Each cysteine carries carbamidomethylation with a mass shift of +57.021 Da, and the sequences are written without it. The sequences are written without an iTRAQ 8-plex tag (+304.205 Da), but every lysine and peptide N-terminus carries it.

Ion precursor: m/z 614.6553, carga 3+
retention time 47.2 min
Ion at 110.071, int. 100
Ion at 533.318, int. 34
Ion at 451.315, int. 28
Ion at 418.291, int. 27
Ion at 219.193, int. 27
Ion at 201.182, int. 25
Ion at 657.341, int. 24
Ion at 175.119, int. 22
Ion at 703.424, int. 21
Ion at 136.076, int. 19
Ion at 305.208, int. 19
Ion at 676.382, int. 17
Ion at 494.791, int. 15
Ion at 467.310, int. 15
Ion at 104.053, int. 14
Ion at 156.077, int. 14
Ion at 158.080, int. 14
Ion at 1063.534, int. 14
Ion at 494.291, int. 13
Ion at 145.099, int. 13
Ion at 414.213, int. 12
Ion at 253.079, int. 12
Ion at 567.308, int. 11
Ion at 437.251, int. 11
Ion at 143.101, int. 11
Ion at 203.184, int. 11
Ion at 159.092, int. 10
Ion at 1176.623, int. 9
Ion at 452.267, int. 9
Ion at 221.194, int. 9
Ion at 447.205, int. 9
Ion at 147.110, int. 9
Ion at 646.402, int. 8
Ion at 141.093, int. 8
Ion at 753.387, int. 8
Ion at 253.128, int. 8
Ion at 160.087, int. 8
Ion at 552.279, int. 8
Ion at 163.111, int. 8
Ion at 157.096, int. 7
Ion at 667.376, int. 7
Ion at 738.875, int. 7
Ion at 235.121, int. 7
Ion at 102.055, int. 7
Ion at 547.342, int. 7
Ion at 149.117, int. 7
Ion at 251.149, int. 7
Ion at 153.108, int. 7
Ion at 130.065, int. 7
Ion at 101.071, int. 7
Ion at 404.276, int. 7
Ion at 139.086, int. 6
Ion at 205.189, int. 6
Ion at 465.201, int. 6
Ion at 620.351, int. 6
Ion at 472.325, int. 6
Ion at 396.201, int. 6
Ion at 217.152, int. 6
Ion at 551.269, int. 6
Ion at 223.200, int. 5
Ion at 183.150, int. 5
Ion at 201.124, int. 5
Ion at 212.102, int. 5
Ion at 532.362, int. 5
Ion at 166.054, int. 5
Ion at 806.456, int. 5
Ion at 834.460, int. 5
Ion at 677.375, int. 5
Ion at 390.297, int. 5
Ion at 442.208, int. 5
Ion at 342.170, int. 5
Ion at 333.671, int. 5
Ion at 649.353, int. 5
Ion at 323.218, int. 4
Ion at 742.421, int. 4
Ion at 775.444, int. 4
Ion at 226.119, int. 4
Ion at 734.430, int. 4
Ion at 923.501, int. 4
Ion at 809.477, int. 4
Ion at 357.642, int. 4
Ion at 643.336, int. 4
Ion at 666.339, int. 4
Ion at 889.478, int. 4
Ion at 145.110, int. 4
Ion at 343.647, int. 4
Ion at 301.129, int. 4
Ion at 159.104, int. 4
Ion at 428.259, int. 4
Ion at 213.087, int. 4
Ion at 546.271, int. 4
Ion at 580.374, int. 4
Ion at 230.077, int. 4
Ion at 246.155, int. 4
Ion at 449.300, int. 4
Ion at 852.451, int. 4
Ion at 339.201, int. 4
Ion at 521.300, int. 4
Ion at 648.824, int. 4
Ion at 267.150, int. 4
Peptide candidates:
  IDLGMNDIHYIHP 99%
Elemental formula: C76[13C]7H128N21[15N]O23S | Error: -0.4 ppm | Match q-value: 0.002 | Protein: Uncharacterized protein (C7M84_021664, A0A3R7PWK6) | Position in protein: 112-124 | Precursor neutral mass: 1840.944 Da
Fragment ions: 253.128 y2; 666.339 y5; 333.671 y5++; 418.291 b1; 533.318 b2; 646.402 b3; 703.424 b4; 834.460 b5; 1063.534 b7; 1176.623 b8; 657.341 b9++; 738.875 b10++; 648.824 b9-NH3++; 390.297 a1; 414.213 IHY internal; 551.269 HYIH internal; 104.053 immonium M; 110.071 immonium H; 136.076 immonium Y

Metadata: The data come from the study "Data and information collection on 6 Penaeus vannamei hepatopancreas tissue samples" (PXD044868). The sample analysed here came from Penaeus vannamei. Sample conditions: material: hepatopancreas; treatment: white spot syndrome virus infection; time: 12 h post infection. Peptides were produced with trypsin as the protease. The mass spectrometer was Q Exactive HF.